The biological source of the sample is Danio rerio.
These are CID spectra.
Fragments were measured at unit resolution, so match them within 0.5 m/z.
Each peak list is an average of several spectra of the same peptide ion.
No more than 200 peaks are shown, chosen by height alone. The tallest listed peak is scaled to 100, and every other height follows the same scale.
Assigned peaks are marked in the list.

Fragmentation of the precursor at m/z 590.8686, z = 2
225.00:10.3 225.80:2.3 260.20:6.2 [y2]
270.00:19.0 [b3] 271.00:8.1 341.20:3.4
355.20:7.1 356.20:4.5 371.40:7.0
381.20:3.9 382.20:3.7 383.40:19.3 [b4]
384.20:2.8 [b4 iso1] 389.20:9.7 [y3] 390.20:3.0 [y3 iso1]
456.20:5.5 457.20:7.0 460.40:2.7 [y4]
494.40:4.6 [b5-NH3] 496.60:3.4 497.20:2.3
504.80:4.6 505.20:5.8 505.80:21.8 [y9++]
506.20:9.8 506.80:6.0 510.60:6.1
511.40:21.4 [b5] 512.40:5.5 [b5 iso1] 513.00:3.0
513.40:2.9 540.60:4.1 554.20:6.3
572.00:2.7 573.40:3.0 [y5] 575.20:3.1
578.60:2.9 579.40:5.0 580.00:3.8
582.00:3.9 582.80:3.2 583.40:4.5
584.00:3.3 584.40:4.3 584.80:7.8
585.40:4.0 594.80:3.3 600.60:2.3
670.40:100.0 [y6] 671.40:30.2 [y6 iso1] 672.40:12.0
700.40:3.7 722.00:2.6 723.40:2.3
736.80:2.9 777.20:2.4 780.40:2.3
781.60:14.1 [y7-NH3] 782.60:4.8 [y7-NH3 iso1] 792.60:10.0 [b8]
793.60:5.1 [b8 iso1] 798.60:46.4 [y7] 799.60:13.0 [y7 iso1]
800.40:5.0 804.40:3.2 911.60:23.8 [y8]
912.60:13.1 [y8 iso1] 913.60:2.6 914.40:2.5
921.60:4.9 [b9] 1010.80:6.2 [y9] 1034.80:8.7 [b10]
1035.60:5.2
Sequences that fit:
  GLVLQPLAELK: 99%
Elemental formula: C55H97N13O15
Intensity explained: 65%
Order not shown by the fragments: G1-L2